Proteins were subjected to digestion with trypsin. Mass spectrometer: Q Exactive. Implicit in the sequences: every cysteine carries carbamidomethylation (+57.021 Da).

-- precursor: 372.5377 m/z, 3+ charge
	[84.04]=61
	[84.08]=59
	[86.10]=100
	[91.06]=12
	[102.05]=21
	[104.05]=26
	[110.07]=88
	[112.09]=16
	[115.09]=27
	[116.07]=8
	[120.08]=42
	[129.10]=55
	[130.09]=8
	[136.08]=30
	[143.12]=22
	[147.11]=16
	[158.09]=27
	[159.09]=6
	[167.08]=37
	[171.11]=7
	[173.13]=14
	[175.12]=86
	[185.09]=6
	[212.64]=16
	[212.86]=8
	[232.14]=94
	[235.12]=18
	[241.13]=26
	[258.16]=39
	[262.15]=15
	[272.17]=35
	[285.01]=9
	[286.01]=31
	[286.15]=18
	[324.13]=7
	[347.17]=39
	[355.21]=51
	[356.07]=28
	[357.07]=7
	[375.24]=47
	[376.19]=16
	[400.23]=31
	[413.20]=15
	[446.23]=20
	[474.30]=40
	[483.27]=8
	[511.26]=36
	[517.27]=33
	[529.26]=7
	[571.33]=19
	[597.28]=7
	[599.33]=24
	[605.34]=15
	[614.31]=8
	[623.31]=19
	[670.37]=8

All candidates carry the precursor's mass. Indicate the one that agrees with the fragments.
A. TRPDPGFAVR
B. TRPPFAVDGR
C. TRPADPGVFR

Answer: B

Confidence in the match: 99%
Peak annotations:
- 175.12: y1
- 232.14: y2
- 347.17: y3
- 446.23: y4
- 517.27: y5
- 258.16: b2
- 355.21: b3
- 599.33: b5
- 670.37: b6
- 158.09: y1-NH3
- 241.13: b2-NH3
- 571.33: a5
- 112.09: imm. R-NH3
- 120.08: imm. F
Another precursor seems to contribute: REPQMVSLR [z=3] - b2 286.15, y3 375.24, y4 474.30, b4 511.26, y5 605.34